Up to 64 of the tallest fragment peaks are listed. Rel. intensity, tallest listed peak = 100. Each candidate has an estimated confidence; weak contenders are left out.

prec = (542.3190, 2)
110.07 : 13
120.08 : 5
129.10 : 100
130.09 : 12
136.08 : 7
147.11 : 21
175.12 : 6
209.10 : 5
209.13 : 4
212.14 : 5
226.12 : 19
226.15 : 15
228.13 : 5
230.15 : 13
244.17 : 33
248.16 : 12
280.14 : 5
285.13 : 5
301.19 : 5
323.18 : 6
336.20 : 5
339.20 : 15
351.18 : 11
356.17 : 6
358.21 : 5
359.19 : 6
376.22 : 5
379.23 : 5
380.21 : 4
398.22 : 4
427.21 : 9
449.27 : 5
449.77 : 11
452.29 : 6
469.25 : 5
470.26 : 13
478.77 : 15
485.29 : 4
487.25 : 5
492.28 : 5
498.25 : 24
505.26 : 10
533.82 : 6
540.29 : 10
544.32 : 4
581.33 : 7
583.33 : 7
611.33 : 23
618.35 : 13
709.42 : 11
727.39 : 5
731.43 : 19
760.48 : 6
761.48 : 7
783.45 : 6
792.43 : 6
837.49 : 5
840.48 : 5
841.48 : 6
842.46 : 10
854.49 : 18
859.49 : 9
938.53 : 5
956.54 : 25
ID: TKAAAHFLPK (firm)
Modifications: none
Calculated monoisotopic mass: 1082.6237 Da
Precursor neutral mass: 1082.623 Da
Order not shown by the fragments: T1-K2, A4-F7
Identified fragments: 110.07 immonium H | 120.08 immonium F | 129.10 y1-H2O+ | 130.09 y1-NH3+ | 147.11 y1+ | 212.14 b2-H2O+ | 230.15 b2+ | 244.17 y2+ | 280.14 internal-AAH | 301.19 b3+ | 351.18 internal-AAAH | 356.17 internal-AHF | 398.22 internal-HFL | 427.21 internal-AAHF | 469.25 internal-AHFL | 727.39 b7+ | 783.45 y7+ | 840.48 b8+ | 854.49 y8+
Probably co-isolated: KPQLLEQTK [z=2] - 226.15 b2+ | 248.16 y2+ | 376.22 y3+ | 505.26 y4+ | 618.35 y5+ | 731.43 y6+ | 837.49 b7+ | 859.49 y7+ | 938.53 b8+ | 956.54 y8+

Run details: Sample details: run type: standard. Fragmentation by HCD. The peptides are synthetic standards.